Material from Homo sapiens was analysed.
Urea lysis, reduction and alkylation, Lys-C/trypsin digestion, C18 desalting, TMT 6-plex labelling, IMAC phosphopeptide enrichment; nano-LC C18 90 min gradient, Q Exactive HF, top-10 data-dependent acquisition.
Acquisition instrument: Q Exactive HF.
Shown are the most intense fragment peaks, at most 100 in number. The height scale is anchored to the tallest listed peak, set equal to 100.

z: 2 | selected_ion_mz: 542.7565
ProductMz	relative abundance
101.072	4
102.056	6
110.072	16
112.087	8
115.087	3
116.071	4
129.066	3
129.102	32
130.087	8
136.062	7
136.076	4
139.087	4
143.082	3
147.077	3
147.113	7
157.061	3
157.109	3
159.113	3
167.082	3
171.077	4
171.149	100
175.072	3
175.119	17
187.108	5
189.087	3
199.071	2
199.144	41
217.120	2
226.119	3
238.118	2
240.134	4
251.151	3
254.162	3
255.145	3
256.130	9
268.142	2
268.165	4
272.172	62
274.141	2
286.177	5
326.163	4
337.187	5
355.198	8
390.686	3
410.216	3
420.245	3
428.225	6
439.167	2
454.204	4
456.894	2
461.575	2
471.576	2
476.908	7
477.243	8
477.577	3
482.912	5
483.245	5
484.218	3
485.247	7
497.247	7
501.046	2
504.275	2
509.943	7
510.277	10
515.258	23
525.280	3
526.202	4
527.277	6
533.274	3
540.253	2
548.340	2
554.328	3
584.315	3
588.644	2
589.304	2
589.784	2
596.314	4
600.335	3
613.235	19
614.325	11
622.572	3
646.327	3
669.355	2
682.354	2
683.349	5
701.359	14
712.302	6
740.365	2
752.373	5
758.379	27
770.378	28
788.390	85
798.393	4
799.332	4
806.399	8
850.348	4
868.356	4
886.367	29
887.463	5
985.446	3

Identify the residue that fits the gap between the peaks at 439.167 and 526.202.
The gap amounts to 87.035; the matching residue is serine (S) at residue mass 87.032.

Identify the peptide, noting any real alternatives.
VVSSVSSS[+79.9663]PR
Estimated confidence: 0.95
Could also be: none found

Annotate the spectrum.
mz,ion
171.149,a2
788.390,y8-98
272.172,y2
199.144,b2
886.367,y8
515.258,y5-98
613.235,y5
175.119,y1
701.359,y7-98
614.325,y6-98
256.130,internal-VSS-18
112.087,imm. R-17
355.198,b4-18
712.302,y6
428.225,y4-98
187.108,internal-VS
286.177,b3
887.463,y9-98
799.332,y7
868.356,y8-18
526.202,y4
268.165,b3-18
175.072,internal-SS
159.113,internal-VS-28
157.061,internal-SS-18
157.109,y1-18
255.145,y2-17
147.077,internal-SS-28
254.162,y2-18
484.218,y9-18^2
274.141,internal-VSS
439.167,y3

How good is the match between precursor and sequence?
Calculation gives m/z 542.7554, hence an error of +2.1 ppm.

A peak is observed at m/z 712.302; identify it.
Ion y6 is the peak at m/z 712.302: the last 6 residues (VSSSPR), charge 1+.

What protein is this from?
Lysine-specific demethylase 5A (KDM5A, P29375), residues 1324 to 1333.

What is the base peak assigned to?
The peak at m/z 171.149 is the ion a2, which here means the first 2 residues (VV), charge 1+, minus CO.